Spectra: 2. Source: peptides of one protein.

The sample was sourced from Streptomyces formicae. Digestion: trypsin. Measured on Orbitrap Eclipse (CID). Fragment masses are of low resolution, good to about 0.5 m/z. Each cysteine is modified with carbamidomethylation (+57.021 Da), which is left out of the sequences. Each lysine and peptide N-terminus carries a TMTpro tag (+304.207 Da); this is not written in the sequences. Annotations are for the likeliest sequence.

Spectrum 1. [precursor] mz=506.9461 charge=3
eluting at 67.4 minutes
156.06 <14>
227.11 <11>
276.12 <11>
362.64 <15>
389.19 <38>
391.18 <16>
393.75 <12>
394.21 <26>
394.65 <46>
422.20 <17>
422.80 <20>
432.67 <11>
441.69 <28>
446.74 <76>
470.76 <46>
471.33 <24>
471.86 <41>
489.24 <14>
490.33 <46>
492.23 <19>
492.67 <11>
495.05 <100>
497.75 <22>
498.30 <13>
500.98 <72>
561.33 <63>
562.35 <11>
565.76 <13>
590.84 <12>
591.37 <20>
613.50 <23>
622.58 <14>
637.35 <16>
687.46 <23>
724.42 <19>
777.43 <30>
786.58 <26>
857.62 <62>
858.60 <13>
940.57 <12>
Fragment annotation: y2 at 276.12 | y3 at 389.19 | b6²⁺ at 391.18 | b7²⁺ at 441.69 | y8-H2O²⁺ at 470.76 | y4 or b3 at 490.33 | precursor-H2O³⁺ at 500.98 | b4 at 561.33 | b4+i at 562.35 | b9²⁺ at 565.76 | b10-H2O²⁺ at 613.50 | b10²⁺ at 622.58 | y5 at 637.35 | b5 at 724.42 | y7-H2O at 777.43
Peptide candidates:
- GAGAYGTFTLTR | 99%

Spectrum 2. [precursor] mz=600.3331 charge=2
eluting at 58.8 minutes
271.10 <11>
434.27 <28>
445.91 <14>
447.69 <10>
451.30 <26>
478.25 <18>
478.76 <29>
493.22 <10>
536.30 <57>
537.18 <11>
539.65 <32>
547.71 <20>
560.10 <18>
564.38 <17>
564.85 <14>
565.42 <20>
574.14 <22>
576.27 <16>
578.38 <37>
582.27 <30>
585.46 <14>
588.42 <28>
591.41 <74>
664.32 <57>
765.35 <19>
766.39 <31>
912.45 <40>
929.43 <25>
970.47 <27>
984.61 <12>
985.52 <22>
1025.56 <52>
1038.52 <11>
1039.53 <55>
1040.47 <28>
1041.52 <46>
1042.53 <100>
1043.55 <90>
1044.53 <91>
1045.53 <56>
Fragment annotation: y2-NH3 at 271.10 | b1 at 434.27 | y4 at 536.30 | y4+i at 537.18 | precursor-H2O²⁺ at 591.41 | b3 at 664.32 | b4 at 765.35 | y6 at 766.39 | b5 at 912.45 | b6 at 1025.56
Peptide candidates:
- ETETFLR | 99%

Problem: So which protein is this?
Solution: Catalase (KY5_5332, A0A291QEX1).

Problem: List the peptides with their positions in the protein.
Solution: GAGAYGTFTLTR (63-74), ETETFLR (91-97).

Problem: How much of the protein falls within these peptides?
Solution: The peptides cover 19 of the 489 residues, i.e. 4%.